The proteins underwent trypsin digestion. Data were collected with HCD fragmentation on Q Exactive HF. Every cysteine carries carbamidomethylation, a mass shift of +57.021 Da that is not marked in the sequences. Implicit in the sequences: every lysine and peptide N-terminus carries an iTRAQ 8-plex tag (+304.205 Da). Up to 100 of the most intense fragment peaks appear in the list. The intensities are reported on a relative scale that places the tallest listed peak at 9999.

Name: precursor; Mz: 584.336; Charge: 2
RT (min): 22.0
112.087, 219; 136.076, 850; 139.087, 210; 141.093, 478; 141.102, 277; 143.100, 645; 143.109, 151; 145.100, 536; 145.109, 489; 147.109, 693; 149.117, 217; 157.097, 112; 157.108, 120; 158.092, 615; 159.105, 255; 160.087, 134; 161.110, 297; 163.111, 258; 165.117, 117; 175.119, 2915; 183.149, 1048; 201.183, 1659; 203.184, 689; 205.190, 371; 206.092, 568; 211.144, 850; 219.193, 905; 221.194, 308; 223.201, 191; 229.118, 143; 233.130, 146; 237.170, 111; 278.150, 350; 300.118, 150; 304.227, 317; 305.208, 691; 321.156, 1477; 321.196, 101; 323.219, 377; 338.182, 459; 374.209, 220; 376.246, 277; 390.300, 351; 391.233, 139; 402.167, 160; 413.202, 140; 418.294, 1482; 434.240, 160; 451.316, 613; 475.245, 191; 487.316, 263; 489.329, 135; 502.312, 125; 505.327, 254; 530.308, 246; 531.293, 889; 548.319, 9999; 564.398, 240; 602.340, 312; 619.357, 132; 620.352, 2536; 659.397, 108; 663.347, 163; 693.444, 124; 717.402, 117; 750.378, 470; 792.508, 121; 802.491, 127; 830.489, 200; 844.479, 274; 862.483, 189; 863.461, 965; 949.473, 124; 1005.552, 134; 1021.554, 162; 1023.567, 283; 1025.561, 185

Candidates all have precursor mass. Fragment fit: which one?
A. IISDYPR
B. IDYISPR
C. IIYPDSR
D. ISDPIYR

D: ISDPIYR. The counts of b and y ions that match are 3 for A, 3 for B, 3 for C and 10 for D.

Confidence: 0.99
Annotation:
175.12 y1+
338.18 y2+
548.32 y4+
663.35 y5+
750.38 y6+
418.29 b1+
505.33 b2+
620.35 b3+
717.40 b4+
830.49 b5+
157.11 y1-H2O+
158.09 y1-NH3+
321.16 y2-NH3+
434.24 y3-NH3+
530.31 y4-H2O+
531.29 y4-NH3+
487.32 b2-H2O+
602.34 b3-H2O+
390.30 a1+
802.49 a5+
183.15 int. PI-CO
211.14 int. PI
300.12 int. SDP
374.21 int. PIY
413.20 int. SDPI
112.09 imm R-NH3
136.08 imm Y